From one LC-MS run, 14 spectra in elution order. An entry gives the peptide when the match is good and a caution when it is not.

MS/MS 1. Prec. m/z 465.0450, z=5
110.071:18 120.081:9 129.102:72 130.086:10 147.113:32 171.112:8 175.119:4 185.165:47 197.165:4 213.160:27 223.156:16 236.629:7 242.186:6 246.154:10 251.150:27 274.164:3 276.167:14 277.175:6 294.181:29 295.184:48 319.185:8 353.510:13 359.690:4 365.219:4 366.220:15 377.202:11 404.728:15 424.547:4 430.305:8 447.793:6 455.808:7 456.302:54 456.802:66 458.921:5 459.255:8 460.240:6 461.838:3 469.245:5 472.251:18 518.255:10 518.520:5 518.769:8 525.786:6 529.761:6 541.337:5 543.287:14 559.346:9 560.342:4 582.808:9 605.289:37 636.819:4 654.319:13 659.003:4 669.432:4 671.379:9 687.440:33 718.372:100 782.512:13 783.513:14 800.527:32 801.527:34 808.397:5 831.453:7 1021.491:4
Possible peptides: {"HLPGVKHC[+71.0371]DVNIEHKAPEAR": 0.65}
Fragment assignments: 110.071 [imm(H)] | 175.119 [y1] | 223.156 [a2] | 236.629 [y4++] | 246.154 [y2] | 251.150 [b2] | 353.510 [b9+++] | 404.728 [y7++] | 424.547 [b11+++] | 460.240 [y12+++] | 469.245 [y8++] | 472.251 [y4] | 518.255 [y13+++] | 525.786 [y9++] | 529.761 [b9++] | 543.287 [y5] | 582.808 [y10++] | 671.379 [y6]

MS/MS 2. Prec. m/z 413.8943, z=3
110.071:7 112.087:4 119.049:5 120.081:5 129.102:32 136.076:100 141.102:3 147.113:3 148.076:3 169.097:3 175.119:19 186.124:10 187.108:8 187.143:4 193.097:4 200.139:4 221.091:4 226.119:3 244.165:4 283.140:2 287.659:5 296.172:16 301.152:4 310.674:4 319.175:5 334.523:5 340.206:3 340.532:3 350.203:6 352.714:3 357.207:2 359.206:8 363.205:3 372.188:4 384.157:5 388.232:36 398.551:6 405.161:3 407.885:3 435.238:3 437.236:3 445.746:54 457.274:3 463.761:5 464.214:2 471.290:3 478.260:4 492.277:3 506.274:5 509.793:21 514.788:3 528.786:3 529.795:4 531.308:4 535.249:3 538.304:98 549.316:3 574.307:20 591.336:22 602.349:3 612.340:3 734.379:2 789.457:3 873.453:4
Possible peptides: {"YGKDAIPYRR with an M+1 precursor": 0.99}
Chemical formula: C56H87N17O15
Calculated monoisotopic mass: 1237.6568 Da
Species: Akkermansia muciniphila
Fragment assignments: 112.087 [imm(R-NH3)] | 136.076 [imm(Y)] | 175.119 [y1] | 186.124 [internal GK] | 193.097 [a2] | 221.091 [b2] | 287.659 [y4-NH3++] | 296.172 [y4++] | 301.152 [internal GKD] | 352.714 [y5++] | 359.206 [y9+++] | 372.188 [internal GKDA] | 388.232 [y6++] | 407.885 [parent-NH3+++] | 437.236 [y7-NH3++] | 445.746 [y7++] | 464.214 [b4] | 509.793 [y8++] | 529.795 [y9-NH3++] | 535.249 [b5] | 538.304 [y9++] | 574.307 [y4-NH3] | 591.336 [y4] | 873.453 [y7-NH3]

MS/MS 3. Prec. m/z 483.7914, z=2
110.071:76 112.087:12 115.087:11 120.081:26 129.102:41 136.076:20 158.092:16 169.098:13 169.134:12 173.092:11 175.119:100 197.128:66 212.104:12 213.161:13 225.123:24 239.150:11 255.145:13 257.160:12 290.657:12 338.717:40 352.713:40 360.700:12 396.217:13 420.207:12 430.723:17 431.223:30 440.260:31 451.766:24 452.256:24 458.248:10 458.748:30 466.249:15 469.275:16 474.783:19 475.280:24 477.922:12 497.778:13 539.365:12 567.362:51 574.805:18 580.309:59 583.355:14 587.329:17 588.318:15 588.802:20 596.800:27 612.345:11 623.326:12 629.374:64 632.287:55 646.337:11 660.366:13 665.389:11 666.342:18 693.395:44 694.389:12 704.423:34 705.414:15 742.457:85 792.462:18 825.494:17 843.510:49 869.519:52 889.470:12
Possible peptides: {"[+26.0157]-PTINQLVR": 0.85}
Calculated monoisotopic mass: 965.5658 Da
Species: Akkermansia muciniphila
Fragment assignments: 112.087 [imm(R-NH3)] | 158.092 [y1-NH3] | 175.119 [y1] | 197.128 [a2] | 225.123 [b2] | 257.160 [y2-NH3] | 469.275 [internal INQL] | 474.783 [parent-H2O++] | 475.280 [parent-NH3++] | 580.309 [b5] | 612.345 [y5-NH3] | 629.374 [y5] | 693.395 [b6] | 742.457 [y6] | 792.462 [b7] | 825.494 [y7-H2O] | 843.510 [y7]

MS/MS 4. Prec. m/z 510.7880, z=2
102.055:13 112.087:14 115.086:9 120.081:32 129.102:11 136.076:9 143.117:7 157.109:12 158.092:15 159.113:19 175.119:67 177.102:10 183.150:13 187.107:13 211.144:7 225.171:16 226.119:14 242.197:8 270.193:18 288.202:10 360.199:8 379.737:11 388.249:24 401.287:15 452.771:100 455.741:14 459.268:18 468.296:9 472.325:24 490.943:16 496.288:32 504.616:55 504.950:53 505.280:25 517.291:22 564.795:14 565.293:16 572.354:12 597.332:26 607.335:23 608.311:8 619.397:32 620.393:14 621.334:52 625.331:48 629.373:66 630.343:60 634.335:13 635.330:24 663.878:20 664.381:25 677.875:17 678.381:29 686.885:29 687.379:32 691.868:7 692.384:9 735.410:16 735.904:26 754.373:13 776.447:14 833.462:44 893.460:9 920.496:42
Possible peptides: {"VSGFGLVNAR with an M+1 precursor": 0.99}
Chemical formula: C45H74N14O13
Calculated monoisotopic mass: 1018.5560 Da
Species: Akkermansia muciniphila
Fragment assignments: 112.087 [imm(R-NH3)] | 120.081 [imm(F)] | 157.109 [y1-H2O] | 158.092 [y1-NH3] | 159.113 [a2] | 175.119 [y1] | 187.107 [b2] | 226.119 [b3-H2O] | 360.199 [y3] | 459.268 [y4] | 572.354 [y5] | 629.373 [y6] | 776.447 [y7] | 833.462 [y8] | 920.496 [y9]

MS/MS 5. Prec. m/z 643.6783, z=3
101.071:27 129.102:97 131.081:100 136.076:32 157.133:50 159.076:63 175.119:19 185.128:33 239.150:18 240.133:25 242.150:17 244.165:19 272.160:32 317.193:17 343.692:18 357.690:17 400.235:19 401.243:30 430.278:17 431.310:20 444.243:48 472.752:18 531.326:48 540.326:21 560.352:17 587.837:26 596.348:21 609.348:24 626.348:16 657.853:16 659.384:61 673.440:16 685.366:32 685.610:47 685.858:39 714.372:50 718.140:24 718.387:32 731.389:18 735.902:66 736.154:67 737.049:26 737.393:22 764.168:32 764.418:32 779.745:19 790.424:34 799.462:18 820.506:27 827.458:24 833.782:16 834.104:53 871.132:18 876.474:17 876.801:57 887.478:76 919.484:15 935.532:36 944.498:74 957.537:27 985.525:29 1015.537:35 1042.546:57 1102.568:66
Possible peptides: {"GIRVNC[+71.0371]ISAGPMQTLAAR": 0.75}
Fragment assignments: 101.071 [imm(Q)] | 175.119 [y1] | 272.160 [internal ISA] | 317.193 [y3] | 357.690 [b6++] | 430.278 [y4] | 444.243 [y8++] | 472.752 [y9++] | 531.326 [y5] | 540.326 [b5] | 659.384 [y6] | 714.372 [b6] | 790.424 [y7] | 799.462 [a7] | 827.458 [b7] | 887.478 [y8] | 944.498 [y9] | 957.537 [a9] | 985.525 [b9] | 1015.537 [y10] | 1042.546 [b10] | 1102.568 [y11]

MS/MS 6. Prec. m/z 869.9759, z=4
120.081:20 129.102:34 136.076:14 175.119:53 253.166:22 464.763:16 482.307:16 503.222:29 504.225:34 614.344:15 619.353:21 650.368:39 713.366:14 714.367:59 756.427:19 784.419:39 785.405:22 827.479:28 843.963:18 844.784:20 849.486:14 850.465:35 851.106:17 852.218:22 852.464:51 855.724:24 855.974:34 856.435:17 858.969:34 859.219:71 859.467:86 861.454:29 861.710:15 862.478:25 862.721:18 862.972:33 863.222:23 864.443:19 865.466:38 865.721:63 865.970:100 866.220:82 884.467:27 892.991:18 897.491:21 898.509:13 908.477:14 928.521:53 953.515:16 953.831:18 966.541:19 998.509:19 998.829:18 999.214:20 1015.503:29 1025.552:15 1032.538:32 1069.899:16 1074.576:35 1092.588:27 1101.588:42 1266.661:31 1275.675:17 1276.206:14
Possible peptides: {"LRITGSQATPC[+71.0371]ISEFSLFRQPAGAVRPSIFR": 0.30}
Fragment assignments: 120.081 [imm(F)] | 175.119 [y1] | 253.166 [b2-NH3] | 464.763 [b9++] | 619.353 [y5] | 650.368 [y17+++] | 756.427 [b7] | 827.479 [b8] | 844.784 [b23+++] | 849.486 [y15-NH3++] | 850.465 [y22+++] | 865.466 [parent-H2O++++] | 865.721 [parent-NH3++++] | 865.970 [parent-NH3++++ 13C] | 866.220 [parent-NH3++++ 13C2] | 892.991 [y16-NH3++] | 928.521 [b9] | 953.515 [b26+++] | 966.541 [y17-NH3++] | 998.509 [y27+++] | 1069.899 [y29+++] | 1074.576 [y19-NH3++] | 1101.588 [b30+++] | 1266.661 [b23++]

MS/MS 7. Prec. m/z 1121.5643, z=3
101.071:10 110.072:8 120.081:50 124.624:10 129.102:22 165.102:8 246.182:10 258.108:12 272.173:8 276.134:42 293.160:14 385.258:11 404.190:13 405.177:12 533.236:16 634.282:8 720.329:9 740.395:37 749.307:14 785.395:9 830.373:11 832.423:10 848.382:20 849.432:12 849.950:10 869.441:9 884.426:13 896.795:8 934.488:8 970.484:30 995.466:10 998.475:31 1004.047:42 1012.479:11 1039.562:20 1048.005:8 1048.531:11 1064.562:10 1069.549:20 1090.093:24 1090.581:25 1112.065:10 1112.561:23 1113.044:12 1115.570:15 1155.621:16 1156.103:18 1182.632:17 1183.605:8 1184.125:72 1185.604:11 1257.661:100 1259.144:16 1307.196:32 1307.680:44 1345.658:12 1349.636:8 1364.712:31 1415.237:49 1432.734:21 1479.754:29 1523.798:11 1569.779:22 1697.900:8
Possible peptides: {"GAFQETDVFGMTAPIVKHSYLVTEPEELPR with an M+1 precursor": 0.99}
Chemical formula: C152H233N37O47S
Calculated monoisotopic mass: 3360.6700 Da
Species: Akkermansia muciniphila
Fragment assignments: 101.071 [a2] | 110.072 [imm(H)] | 120.081 [imm(F)] | 258.108 [internal QE] | 272.173 [y2] | 276.134 [b3] | 385.258 [y3] | 404.190 [b4] | 405.177 [internal FQE] | 533.236 [b5] | 634.282 [b6] | 740.395 [y6] | 749.307 [b7] | 785.395 [y13++] | 830.373 [b8-H2O] | 848.382 [b8] | 849.432 [y14++] | 869.441 [y7] | 970.484 [y8] | 995.466 [b9] | 1004.047 [y17++] | 1039.562 [y18++] | 1069.549 [y9] | 1090.093 [y19++] | 1115.570 [parent-NH3+++] | 1155.621 [y20++] | 1182.632 [y10] | 1184.125 [y21++] | 1257.661 [y22++] | 1307.196 [y23++] | 1364.712 [y24++] | 1415.237 [y25++] | 1432.734 [y12] | 1479.754 [y26++] | 1569.779 [y13] | 1697.900 [y14]

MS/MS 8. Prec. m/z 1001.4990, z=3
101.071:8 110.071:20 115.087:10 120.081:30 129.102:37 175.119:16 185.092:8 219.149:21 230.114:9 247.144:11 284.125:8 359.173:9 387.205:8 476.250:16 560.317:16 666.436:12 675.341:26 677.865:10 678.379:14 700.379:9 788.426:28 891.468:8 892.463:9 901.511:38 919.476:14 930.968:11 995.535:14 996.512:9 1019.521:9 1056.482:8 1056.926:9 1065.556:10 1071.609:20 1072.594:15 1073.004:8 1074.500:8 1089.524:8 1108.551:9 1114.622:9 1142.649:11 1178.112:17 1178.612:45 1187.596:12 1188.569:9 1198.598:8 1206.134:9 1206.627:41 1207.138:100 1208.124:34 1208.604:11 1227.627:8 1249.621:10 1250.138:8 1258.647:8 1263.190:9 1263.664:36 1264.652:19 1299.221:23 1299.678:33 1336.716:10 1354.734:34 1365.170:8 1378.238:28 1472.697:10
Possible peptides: {"SPNGASYIHFISTGSQ[+0.9840]PDAGILLDTVNAR": 0.40, "SPN[+0.9840]GASYIHFISTGSQPDAGILLDTVNAR": 0.30, "SPNGASYIHFISTGSQPDAGILLDTVNAR with an M+1 precursor": 0.20}
Deamidation and a 13C precursor both add about 1 Da.
Species: Akkermansia muciniphila
Fragment assignments (top candidate): 110.071 [imm(H)] | 120.081 [imm(F)] | 175.119 [y1] | 185.092 [b2] | 284.125 [internal PDA] | 560.317 [y5] | 675.341 [y6] | 677.865 [y13++] | 788.426 [y7] | 901.511 [y8] | 1056.482 [b10-H2O] | 1071.609 [y10] | 1074.500 [b10] | 1142.649 [y11] | 1187.596 [b11] | 1336.716 [y13-H2O] | 1354.734 [y13]

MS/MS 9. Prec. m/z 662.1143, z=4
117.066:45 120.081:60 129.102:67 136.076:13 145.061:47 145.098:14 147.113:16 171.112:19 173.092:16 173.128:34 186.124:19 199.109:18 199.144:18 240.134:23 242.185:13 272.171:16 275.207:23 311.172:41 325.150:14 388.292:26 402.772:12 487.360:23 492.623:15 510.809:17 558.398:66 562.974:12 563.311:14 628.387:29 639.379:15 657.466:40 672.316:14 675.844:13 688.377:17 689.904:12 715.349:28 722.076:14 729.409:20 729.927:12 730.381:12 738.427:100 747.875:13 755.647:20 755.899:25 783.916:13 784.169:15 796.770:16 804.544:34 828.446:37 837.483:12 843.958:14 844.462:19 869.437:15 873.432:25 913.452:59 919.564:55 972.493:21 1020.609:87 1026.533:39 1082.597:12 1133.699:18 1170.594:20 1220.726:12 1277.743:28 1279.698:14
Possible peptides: {"GSLN[-17.0265]GASFRVPTPTGSLTDFVAVLKK": 0.65}
Fragment assignments: 117.066 [a2] | 120.081 [imm(F)] | 129.102 [y1-H2O] | 145.061 [b2] | 147.113 [y1] | 171.112 [internal VA] | 199.109 [internal PT] | 240.134 [b3-H2O] | 242.185 [internal LK] | 275.207 [y2] | 388.292 [y3] | 402.772 [y7++] | 487.360 [y4] | 492.623 [y14+++] | 510.809 [y9++] | 558.398 [y5] | 639.379 [y12++] | 657.466 [y6] | 675.844 [b14-H2O++] | 689.904 [y13++] | 738.427 [y14++] | 747.875 [b16-H2O++] | 796.770 [y23+++] | 804.544 [y7] | 837.483 [y16++] | 873.432 [b9] | 919.564 [y8] | 972.493 [b10] | 1020.609 [y9] | 1133.699 [y10] | 1170.594 [b12] | 1220.726 [y11] | 1277.743 [y12]

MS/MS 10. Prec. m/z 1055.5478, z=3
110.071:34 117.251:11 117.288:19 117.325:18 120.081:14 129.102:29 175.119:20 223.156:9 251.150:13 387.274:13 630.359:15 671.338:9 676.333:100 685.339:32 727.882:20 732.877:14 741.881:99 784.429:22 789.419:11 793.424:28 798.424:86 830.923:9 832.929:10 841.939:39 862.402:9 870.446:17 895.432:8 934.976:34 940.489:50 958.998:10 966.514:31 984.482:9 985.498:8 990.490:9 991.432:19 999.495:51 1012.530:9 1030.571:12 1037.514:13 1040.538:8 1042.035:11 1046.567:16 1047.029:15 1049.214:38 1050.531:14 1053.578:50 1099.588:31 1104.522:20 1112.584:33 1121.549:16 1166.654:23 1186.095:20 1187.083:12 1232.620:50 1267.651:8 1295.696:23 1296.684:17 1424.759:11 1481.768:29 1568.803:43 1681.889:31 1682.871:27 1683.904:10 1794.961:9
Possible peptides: {"ETTGTRSEELKHILSGEEIIFYQDLVR with an M+1 precursor": 0.99}
Chemical formula: C139H223N37O47
Calculated monoisotopic mass: 3162.6197 Da
Species: Akkermansia muciniphila
Fragment assignments: 110.071 [imm(H)] | 120.081 [imm(F)] | 175.119 [y1] | 223.156 [internal HI-CO] | 251.150 [internal HI] | 387.274 [y3] | 630.359 [y5] | 676.333 [b12-H2O++] | 685.339 [b12++] | 732.877 [b13-H2O++] | 741.881 [b13++] | 789.419 [b14-H2O++] | 793.424 [y6] | 798.424 [b14++] | 832.929 [b15-H2O++] | 841.939 [b15++] | 862.402 [b8] | 870.446 [b16++] | 934.976 [b17++] | 940.489 [y7] | 966.514 [y16++] | 990.490 [b18-H2O++] | 991.432 [b9] | 999.495 [b18++] | 1030.571 [y17++] | 1047.029 [b19-H2O++] | 1049.214 [parent-H2O+++] | 1053.578 [y8] | 1104.522 [b10] | 1112.584 [b20++] | 1166.654 [y9] | 1186.095 [b21++] | 1232.620 [b11] | 1267.651 [b22++] | 1295.696 [y10] | 1424.759 [y11] | 1481.768 [y12] | 1568.803 [y13] | 1681.889 [y14] | 1682.871 [b15] | 1794.961 [y15]

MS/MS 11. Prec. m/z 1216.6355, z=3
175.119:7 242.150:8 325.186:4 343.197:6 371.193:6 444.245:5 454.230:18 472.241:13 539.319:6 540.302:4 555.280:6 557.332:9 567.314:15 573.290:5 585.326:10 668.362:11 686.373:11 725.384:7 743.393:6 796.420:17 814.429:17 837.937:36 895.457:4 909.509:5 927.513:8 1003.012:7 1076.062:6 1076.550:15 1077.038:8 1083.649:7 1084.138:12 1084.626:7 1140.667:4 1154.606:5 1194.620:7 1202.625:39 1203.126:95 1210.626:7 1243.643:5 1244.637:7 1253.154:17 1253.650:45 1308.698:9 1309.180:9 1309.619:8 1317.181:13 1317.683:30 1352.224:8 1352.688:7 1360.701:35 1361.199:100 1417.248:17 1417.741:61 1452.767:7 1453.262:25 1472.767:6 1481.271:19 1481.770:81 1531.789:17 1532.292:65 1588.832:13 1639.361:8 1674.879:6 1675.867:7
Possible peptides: {"AGIETLTGALSQTPGVFTLDGGGTWQRGSVSNTVIR with an M+1 precursor": 0.80, "AGIETLTGALSQ[+0.9840]TPGVFTLDGGGTWQRGSVSNTVIR": 0.10}
Deamidation and a 13C precursor both add about 1 Da.
Species: Akkermansia muciniphila
Fragment assignments (top candidate): 175.119 [y1] | 242.150 [b3] | 343.197 [a4] | 371.193 [b4] | 444.245 [a5] | 454.230 [b5-H2O] | 472.241 [b5] | 557.332 [a6] | 567.314 [b6-H2O] | 585.326 [b6] | 668.362 [b7-H2O] | 686.373 [b7] | 725.384 [b8-H2O] | 743.393 [b8] | 796.420 [b9-H2O] | 814.429 [b9] | 837.937 [y16++] | 895.457 [y17++] | 909.509 [b10-H2O] | 927.513 [b10] | 1076.062 [y20++] | 1202.625 [y23++] | 1203.126 [y23++ 13C] | 1210.626 [parent-NH3+++] | 1243.643 [b13] | 1244.637 [y24-NH3++] | 1253.154 [y24++] | 1253.650 [y24++ 13C] | 1317.181 [y25++] | 1317.683 [y25++ 13C] | 1360.701 [y26++] | 1361.199 [y26++ 13C] | 1417.248 [y27++] | 1417.741 [y27++ 13C] | 1452.767 [y28++] | 1453.262 [y28++ 13C] | 1472.767 [y29-NH3++] | 1481.271 [y29++] | 1481.770 [y29++ 13C] | 1531.789 [y30++] | 1532.292 [y30++ 13C] | 1674.879 [y16]

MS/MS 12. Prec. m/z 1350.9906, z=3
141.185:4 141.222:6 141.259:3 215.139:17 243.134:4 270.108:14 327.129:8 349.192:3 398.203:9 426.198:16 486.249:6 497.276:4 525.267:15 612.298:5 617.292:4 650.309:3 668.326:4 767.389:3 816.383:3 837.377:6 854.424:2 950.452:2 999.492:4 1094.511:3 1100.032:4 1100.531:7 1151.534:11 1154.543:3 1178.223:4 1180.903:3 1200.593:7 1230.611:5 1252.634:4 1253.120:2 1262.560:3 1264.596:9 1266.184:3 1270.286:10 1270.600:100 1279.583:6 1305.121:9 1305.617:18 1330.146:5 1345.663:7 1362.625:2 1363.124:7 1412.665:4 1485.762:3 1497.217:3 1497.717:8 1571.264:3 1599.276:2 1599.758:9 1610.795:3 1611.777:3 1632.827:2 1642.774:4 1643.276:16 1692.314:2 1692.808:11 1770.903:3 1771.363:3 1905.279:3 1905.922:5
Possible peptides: {"EIPGDGVVSGFGLVDGRPVAC[+71.0371]AASDFLAQGGSLGYMHAMK": 0.30}
Fragment assignments: 215.139 [a2] | 243.134 [b2] | 270.108 [internal PGD] | 327.129 [internal PGDG] | 349.192 [y3] | 426.198 [internal PGDGV] | 486.249 [y4] | 525.267 [internal PGDGVV] | 617.292 [y5] | 650.309 [b7-H2O] | 668.326 [b7] | 767.389 [b8] | 837.377 [y7] | 854.424 [b9] | 950.452 [y8] | 1094.511 [y10] | 1151.534 [y11] | 1262.560 [y12-NH3] | 1279.583 [y12] | 1305.121 [y25++] | 1305.617 [y25++ 13C] | 1362.625 [y26++] | 1363.124 [y26++ 13C] | 1497.217 [y29++] | 1497.717 [y29++ 13C] | 1599.276 [y31++] | 1610.795 [y15] | 1642.774 [y32++] | 1643.276 [y32++ 13C] | 1692.314 [y33++]

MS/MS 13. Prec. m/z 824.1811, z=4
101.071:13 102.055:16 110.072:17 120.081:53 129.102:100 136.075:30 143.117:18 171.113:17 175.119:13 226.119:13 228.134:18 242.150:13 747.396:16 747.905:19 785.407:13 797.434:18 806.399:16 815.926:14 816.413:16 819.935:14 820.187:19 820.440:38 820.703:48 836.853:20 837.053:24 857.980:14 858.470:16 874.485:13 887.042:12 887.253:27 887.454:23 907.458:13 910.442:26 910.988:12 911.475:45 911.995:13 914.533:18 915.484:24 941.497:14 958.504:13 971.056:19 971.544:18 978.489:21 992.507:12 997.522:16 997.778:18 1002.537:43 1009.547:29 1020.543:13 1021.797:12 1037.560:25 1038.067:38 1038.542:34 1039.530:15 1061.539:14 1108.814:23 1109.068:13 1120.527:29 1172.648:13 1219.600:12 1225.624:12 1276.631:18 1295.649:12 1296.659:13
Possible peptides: {"INVYRDTEEVGPVDLVVVAWKSTANAGFSR with an M+1 precursor": 0.90}
Chemical formula: C147H230N40O46
Calculated monoisotopic mass: 3291.6888 Da
Species: Akkermansia muciniphila
Fragment assignments: 102.055 [imm(E)] | 120.081 [imm(F)] | 136.075 [imm(Y)] | 175.119 [y1] | 228.134 [b2] | 747.396 [y14++] | 910.442 [y9] | 910.988 [y17++] | 941.497 [b17-NH3++] | 1037.560 [y20++] | 1038.067 [y20++ 13C] | 1038.542 [y10] | 1120.527 [b9] | 1219.600 [b10] | 1276.631 [b11] | 1295.649 [y12] | 1296.659 [y12 13C]

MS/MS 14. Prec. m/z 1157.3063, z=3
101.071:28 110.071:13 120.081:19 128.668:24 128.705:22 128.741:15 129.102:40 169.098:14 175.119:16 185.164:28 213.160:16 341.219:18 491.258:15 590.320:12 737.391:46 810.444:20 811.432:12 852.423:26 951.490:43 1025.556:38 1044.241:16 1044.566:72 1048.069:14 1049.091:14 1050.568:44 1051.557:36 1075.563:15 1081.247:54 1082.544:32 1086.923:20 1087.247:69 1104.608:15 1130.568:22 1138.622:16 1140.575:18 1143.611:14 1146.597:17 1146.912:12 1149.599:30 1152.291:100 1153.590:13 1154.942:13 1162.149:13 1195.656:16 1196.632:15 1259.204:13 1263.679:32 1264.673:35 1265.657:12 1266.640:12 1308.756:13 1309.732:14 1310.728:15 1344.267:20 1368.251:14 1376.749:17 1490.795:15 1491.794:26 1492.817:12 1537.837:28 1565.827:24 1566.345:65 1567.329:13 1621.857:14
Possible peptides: {"LVQGPC[+71.0371]DAVKLLGNGTLTKNLNVVVDFVSASAR": 0.35}
Fragment assignments: 101.071 [imm(Q)] | 120.081 [imm(F)] | 175.119 [y1] | 185.164 [a2] | 213.160 [b2] | 341.219 [b3] | 491.258 [y5] | 590.320 [y6] | 737.391 [y7] | 810.444 [b16-H2O++] | 852.423 [y8] | 951.490 [y9] | 1044.566 [y20-NH3++] | 1050.568 [y10] | 1195.656 [b11] | 1263.679 [y12] | 1264.673 [y12 13C] | 1308.756 [b12] | 1309.732 [b25++] | 1376.749 [y13] | 1490.795 [y14] | 1491.794 [y14 13C]

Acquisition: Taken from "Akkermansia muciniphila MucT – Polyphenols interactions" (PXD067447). The sample was obtained from Akkermansia muciniphila ATCC BAA-835. Conditions of this sample: strain: MucT (ATCC BAA-835); material: cells; medium: basal medium; treatment: vehicle control; time: 21 h. The proteins were cleaved with trypsin. Spectra were recorded on Orbitrap Exploris 480 using HCD fragmentation.